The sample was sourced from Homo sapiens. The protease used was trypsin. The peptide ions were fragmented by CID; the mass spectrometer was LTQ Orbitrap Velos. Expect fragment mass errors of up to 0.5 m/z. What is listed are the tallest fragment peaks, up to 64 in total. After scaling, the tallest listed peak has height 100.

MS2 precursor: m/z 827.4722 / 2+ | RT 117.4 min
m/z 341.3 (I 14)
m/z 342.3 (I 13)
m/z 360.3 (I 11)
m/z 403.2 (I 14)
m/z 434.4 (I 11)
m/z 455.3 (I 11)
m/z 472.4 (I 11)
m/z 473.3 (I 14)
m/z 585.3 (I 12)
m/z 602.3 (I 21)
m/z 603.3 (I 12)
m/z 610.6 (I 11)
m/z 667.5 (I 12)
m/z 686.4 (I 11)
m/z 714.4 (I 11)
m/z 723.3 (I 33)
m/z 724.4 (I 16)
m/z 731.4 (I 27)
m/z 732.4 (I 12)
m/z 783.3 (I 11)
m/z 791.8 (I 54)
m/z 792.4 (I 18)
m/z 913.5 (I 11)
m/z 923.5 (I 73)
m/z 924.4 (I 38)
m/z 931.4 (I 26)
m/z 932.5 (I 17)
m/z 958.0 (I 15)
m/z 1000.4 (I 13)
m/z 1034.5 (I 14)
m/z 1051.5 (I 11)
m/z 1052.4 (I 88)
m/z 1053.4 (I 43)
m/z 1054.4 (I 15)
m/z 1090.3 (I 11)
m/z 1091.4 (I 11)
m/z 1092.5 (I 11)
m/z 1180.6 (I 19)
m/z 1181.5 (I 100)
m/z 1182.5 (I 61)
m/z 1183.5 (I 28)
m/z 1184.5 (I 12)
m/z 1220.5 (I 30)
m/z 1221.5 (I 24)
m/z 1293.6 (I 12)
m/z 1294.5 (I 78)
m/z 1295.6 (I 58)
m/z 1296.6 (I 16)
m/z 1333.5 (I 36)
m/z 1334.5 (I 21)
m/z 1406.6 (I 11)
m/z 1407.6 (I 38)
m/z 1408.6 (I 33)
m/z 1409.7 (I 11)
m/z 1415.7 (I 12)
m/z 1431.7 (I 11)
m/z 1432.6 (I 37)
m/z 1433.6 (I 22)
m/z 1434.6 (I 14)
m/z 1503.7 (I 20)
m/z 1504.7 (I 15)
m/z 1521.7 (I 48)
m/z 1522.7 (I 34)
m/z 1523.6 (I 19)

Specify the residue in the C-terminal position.
K, that is, lysine.

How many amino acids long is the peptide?
The peptide is 14 residues long.

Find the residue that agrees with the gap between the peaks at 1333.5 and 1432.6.
The spacing of 99.1 matches valine (V), whose residue mass is 99.1.

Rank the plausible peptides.
  K(+4.03)NILEESLC(+57.02)ELVAK(+4.03), 0.99

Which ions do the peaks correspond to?
  723.3 y6
  923.5 y8
  1052.4 y9
  1181.5 y10
  1294.5 y11
  1407.6 y12
  1521.7 y13
  360.3 b3
  473.3 b4
  602.3 b5
  731.4 b6
  931.4 b8
  1220.5 b10
  1333.5 b11
  667.5 b11^2
  1432.6 b12
  1503.7 b13
  1034.5 y9-H2O
  455.3 b4-H2O
  585.3 b5-NH3
  714.4 b6-NH3
  913.5 b8-H2O
  1415.7 b12-NH3
  724.4 y6 isotope
  732.4 b6 isotope
  924.4 y8 isotope
  932.5 b8 isotope
  1053.4 y9 isotope
  1182.5 y10 isotope
  1221.5 b10 isotope
  1295.6 y11 isotope
  1334.5 b11 isotope
  1408.6 y12 isotope
  1433.6 b12 isotope
  1522.7 y13 isotope

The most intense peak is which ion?
m/z 1181.5 is identified as y10, representing the last 10 residues (EESLCELVAK), charge 1+.